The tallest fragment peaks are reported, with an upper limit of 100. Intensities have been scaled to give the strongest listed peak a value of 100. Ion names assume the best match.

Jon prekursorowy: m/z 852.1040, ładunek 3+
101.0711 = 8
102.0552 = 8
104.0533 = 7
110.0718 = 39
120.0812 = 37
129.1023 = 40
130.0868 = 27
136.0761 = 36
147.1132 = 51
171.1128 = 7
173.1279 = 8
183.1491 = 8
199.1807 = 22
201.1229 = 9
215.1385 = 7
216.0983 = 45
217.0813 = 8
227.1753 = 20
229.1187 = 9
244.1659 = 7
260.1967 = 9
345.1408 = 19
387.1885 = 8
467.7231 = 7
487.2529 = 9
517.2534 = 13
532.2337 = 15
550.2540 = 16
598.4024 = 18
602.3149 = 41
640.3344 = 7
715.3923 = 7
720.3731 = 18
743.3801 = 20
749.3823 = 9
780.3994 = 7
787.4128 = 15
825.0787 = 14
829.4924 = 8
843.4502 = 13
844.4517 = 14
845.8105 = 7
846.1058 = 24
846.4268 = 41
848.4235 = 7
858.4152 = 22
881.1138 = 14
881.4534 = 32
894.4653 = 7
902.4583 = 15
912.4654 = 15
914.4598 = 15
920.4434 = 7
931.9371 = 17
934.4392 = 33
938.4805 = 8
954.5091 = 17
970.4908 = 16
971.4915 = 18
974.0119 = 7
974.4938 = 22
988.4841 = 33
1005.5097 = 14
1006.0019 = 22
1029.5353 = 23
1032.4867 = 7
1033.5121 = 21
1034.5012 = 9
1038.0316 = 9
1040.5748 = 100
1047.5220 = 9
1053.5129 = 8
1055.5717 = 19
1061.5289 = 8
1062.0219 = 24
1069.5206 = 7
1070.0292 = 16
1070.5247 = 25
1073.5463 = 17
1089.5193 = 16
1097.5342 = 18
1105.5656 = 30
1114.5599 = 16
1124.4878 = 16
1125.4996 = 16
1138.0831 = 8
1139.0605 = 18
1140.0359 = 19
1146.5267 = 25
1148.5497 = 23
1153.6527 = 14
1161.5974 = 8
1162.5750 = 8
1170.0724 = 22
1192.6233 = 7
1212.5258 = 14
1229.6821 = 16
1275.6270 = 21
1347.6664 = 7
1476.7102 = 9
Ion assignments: 102.0552 = imm E, 110.0718 = imm H, 120.0812 = imm F, 129.1023 = y1-H2O, 130.0868 = y1-NH3, 136.0761 = imm Y, 147.1132 = y1, 217.0813 = b2, 260.1967 = y2, 467.7231 = b8 2+, 517.2534 = b9 2+, 640.3344 = y11 2+, 846.1058 = precursor-H2O 3+, 846.4268 = precursor-NH3 3+, 858.4152 = b15 2+, 931.9371 = b16 2+, 934.4392 = b8, 988.4841 = b17 2+, 1005.5097 = a9, 1033.5121 = b9, 1053.5129 = b18-NH3 2+, 1055.5717 = y9, 1062.0219 = b18 2+, 1097.5342 = b19 2+, 1139.0605 = b20-H2O 2+, 1192.6233 = y10, 1275.6270 = b11
Putative peptide: SEGRYLNNVIESHTDFIFATIK
Confidence: very high, 99%
PTMs: none | Calculated mass: 2553.2864 Da | Precursor error: +1.5 ppm | Cleavages seen: 13 of 21 | Source protein: Isoleucine--tRNA ligase, cytoplasmic (Iars1, Q8BU30) | Organism: Mus musculus | Neutral mass: 2553.290 Da | Residues whose order the peaks leave open: S1-E2, G3-N8, I10-E11, T14-D15

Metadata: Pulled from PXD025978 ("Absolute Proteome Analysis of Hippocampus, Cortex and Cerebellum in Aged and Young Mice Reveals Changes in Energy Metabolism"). The origin of the sample is Mus musculus. Sample conditions: strain: C57BL/10J; extract: SDS lysate, MED FASP LysC and trypsin digest. Protease used: trypsin. Spectra were recorded on Q Exactive HF using HCD fragmentation.